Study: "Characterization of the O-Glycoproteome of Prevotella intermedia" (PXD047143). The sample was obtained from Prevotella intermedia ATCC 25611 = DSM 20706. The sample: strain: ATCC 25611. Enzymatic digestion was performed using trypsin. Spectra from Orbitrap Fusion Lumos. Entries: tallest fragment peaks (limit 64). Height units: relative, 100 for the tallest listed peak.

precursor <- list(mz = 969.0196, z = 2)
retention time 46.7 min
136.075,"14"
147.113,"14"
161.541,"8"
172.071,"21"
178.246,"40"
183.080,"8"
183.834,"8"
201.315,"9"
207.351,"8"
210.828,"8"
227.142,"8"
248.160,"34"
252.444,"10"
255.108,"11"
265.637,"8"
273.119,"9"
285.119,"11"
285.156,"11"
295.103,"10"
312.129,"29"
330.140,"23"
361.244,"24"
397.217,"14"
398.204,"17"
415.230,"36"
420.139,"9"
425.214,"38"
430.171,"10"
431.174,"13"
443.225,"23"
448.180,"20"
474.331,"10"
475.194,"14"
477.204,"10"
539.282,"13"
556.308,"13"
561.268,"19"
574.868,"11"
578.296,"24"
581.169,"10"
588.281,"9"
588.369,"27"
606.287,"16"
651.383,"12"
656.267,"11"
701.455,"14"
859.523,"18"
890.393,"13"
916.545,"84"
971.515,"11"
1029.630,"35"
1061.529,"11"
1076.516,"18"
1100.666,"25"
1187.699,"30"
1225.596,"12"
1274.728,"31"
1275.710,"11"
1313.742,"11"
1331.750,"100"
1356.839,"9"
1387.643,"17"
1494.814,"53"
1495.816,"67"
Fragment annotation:
136.075 → immonium Y
147.113 → y1+
172.071 → b3+
248.160 → y2+
273.119 → int GGSA
312.129 → b5-H2O+
330.140 → b5+
361.244 → y3+
415.230 → a6+
425.214 → b6-H2O+
443.225 → b6+
474.331 → y4+
578.296 → a7+
588.281 → b7-H2O+
588.369 → y5+
606.287 → b7+
701.455 → y6+
859.523 → y8+
890.393 → b11-H2O+
916.545 → y9+
1029.630 → y10+
1100.666 → y11+
1187.699 → y12+
1274.728 → y13+
1313.742 → y14-H2O+
1331.750 → y14+
1494.814 → y15+
1495.816 → y15+ 13C
Candidates, best first:
#1 GGGSALYGSSAIGGTINIITK | 99%
PTMs: none | Chemical formula: C84H141N23O29 | Calculated monoisotopic mass: 1936.0266 Da | Error: -1.0 ppm | Matched intensity: 65% | Precursor neutral mass: 1936.025 Da | Residues the ladder does not order: S4-A5, G14-T15